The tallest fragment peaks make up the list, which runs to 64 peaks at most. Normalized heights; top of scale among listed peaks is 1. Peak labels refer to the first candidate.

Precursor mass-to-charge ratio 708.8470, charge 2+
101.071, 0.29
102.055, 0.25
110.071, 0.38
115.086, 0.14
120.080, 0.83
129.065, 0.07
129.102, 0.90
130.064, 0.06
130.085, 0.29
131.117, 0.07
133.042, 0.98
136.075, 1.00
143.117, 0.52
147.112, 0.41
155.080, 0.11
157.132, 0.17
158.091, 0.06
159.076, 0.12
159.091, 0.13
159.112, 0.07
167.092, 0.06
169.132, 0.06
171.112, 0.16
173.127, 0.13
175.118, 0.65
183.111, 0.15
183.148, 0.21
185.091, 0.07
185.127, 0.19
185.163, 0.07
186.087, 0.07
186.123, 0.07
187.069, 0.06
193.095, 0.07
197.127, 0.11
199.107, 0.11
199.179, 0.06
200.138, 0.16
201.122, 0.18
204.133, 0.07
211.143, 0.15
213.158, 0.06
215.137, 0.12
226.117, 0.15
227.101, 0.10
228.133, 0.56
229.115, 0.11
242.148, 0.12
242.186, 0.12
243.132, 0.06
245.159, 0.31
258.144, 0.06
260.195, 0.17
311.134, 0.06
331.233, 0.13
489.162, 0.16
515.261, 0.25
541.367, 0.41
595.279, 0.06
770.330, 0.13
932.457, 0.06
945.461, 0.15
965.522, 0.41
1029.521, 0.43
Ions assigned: y1 +K (147.112) | y2 +L (260.195) | y3 +A (331.233) | y5 +PL (541.367) | y9 (1029.521) | y9²⁺ (515.261) | y10²⁺ +C[Carbamidomethyl] (595.279) | b3 +GGL (228.133) | y1-H2O (129.102) | y1-NH3 (130.085) | y2-H2O (242.186) | y9-CH4SO (965.522) | a3 (200.138) | int PEM[Oxidation]D (489.162) | immonium E (102.055) | immonium C(cam) (133.042)
Assignment: GGLC[Carbamidomethyl]PEM[Oxidation]DPLALK (99%)
Mods: carbamidomethylation on C4 and oxidation on M7
Theoretical neutral mass: 1415.6789 Da
Mass error: +0.4 ppm
Bond coverage: 6 of 12
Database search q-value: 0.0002
From protein: Coatomer subunit beta (COPbeta, B7FZV8)
Location: 590-602
Species: Phaeodactylum tricornutum

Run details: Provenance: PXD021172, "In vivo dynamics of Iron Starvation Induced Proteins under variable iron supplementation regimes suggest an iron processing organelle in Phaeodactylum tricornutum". The biological source of the sample is Phaeodactylum tricornutum. Sample conditions: material: cells. Proteins were proteolysed with trypsin. What were the spectra measured on? Q Exactive Plus.